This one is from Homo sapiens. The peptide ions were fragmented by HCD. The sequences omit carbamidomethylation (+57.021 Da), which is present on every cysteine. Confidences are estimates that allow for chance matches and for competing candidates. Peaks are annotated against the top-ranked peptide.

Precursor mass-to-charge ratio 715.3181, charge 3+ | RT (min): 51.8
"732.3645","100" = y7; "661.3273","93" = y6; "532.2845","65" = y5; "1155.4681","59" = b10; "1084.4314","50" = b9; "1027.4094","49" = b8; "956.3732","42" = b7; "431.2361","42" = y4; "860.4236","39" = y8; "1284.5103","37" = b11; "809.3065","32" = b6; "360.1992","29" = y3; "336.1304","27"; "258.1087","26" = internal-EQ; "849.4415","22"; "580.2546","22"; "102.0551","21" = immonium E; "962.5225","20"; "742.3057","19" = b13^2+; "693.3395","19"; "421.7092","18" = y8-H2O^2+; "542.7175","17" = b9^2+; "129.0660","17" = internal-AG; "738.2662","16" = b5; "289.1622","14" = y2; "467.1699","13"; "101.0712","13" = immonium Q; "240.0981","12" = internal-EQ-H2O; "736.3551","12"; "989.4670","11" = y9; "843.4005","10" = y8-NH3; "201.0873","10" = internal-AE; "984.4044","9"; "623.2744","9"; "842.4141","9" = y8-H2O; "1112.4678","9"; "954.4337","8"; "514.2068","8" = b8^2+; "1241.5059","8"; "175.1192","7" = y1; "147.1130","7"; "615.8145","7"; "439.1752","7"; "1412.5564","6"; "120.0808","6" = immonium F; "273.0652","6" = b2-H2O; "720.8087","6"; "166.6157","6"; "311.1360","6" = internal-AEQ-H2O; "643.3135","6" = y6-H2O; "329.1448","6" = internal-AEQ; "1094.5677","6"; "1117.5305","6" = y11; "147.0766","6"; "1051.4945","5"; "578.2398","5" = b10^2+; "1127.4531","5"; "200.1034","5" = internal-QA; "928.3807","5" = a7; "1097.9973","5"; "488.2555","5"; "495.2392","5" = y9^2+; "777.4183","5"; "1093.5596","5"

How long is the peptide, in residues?
19 amino acid residues.

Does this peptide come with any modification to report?
Yes. Modification list: carbamylation on the N-terminus.

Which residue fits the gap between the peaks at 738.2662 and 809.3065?
A gap of 71.0403 fits alanine (A), residue mass 71.0371.

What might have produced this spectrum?
1) (+43.01)-SCFYHAFAGAEQAETAANR - 99%

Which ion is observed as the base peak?
m/z 732.3645 is identified as y7, representing the last 7 residues (AETAANR), charge 1+.

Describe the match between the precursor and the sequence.
The mass error is +6.9 ppm, as the calculated m/z is 715.3132.

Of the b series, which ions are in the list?
b5, b6, b7, b8, b9, b10, b11 and b13.